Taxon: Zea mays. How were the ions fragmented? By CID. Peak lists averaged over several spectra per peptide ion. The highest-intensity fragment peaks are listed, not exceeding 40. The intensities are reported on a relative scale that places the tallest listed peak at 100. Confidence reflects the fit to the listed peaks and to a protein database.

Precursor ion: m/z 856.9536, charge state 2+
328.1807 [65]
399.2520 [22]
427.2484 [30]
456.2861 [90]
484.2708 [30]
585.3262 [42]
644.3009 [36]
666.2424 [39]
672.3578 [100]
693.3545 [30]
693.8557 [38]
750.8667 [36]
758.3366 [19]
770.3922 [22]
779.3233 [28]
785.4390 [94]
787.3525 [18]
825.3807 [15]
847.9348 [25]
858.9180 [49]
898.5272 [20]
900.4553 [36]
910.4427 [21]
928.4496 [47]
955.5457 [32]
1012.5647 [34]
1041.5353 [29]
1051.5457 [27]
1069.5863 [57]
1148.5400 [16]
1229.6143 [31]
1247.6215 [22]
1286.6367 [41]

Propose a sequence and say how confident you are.
VIDVGC[Carbamidomethyl]GGGILSEPLAR, secure, 99%

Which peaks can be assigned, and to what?
y6+ at 672.3578 | y7+ at 785.4390 | y4+ at 456.2861 | b3+ at 328.1807 | y11+ at 1069.5863 | b10+ at 928.4496 | y5+ at 585.3262 | y13+ at 1286.6367 | y14++ iso1 at 693.8557 | a10+ at 900.4553 | y15++ at 750.8667 | b6+ at 644.3009 | y10+ at 1012.5647 | y9+ at 955.5457 | y12+ at 1229.6143 | b4+ at 427.2484 | y14++ at 693.3545 | b5+ at 484.2708 | b11+ at 1041.5353 | parent-H2O++ at 847.9348 | a4+ at 399.2520 | b10-H2O+ at 910.4427 | y8+ at 898.5272 | b8+ at 758.3366

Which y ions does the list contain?
y4, y5, y6, y7, y8, y9, y10, y11, y12, y13, y14 and y15.

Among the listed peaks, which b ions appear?
b3, b4, b5, b6, b8, b10 and b11.

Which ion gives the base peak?
It is y6+ at m/z 672.3578: the last 6 residues (SEPLAR), charge 1+.

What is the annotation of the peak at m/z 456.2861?
The ion at m/z 456.2861 is y4+, corresponding to the last 4 residues (PLAR), charge 1+.